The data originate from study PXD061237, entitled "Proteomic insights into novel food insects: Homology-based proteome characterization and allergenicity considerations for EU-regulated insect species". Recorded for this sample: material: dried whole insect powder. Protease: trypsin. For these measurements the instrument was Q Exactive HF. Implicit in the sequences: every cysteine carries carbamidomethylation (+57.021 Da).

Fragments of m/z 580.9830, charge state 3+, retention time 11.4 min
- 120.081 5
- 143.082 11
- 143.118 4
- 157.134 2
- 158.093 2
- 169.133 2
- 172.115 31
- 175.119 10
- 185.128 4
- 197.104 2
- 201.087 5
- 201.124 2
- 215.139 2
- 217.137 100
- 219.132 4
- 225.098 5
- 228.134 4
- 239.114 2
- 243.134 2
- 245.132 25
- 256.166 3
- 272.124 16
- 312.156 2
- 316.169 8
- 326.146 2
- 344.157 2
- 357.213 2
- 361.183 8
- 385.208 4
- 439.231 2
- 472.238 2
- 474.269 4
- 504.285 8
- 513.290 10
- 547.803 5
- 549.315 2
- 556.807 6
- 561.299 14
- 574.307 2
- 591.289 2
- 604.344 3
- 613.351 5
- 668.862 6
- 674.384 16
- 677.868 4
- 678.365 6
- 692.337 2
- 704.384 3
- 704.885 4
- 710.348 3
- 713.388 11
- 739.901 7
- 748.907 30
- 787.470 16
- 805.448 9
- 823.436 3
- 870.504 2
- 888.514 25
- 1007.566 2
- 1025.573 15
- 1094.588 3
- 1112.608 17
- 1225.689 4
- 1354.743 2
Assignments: 175.119 (y1); 361.183 (y3); 474.269 (y4); 561.299 (y5); 674.384 (y6); 787.470 (y7); 888.514 (y8); 1025.573 (y9); 513.290 (y9++); 1112.608 (y10); 556.807 (y10++); 1225.689 (y11); 613.351 (y11++); 1354.743 (y12); 677.868 (y12++); 713.388 (y13++); 748.907 (y14++); 805.448 (y15++); 245.132 (b2); 316.169 (b3); 158.093 (y1-NH3); 344.157 (y3-NH3); 870.504 (y8-H2O); 1007.566 (y9-H2O); 504.285 (y9-H2O++); 1094.588 (y10-H2O); 547.803 (y10-H2O++); 604.344 (y11-H2O++); 668.862 (y12-H2O++); 704.384 (y13-H2O++); 739.901 (y14-H2O++); 217.137 (a2); 143.082 (int. AA); 157.134 (int. LA-CO); 185.128 (int. LA); 197.104 (int. SH-CO); 201.087 (int. AE); 201.124 (int. LS); 215.139 (int. TL); 225.098 (int. SH); 239.114 (int. HT); 243.134 (int. EL); 256.166 (int. LAA); 272.124 (int. AAE); 326.146 (int. SHT); 385.208 (int. LAAE); 439.231 (int. LSHT); 678.365 (y12++ 13C); 704.885 (y13-H2O++ 13C)
Possible sequences: {"MLAAELSHTLLSLGER": "99%"}
Molecular formula: C75H129N21O24S
Calculated monoisotopic mass: 1739.9240 Da
Error: +1.8 ppm
Intensity explained: 87%
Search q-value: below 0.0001
From protein: Myosin light chain alkali (A0A9E7YV02)
Measured neutral mass: 1739.927 Da
Order not shown by the fragments: G14-E15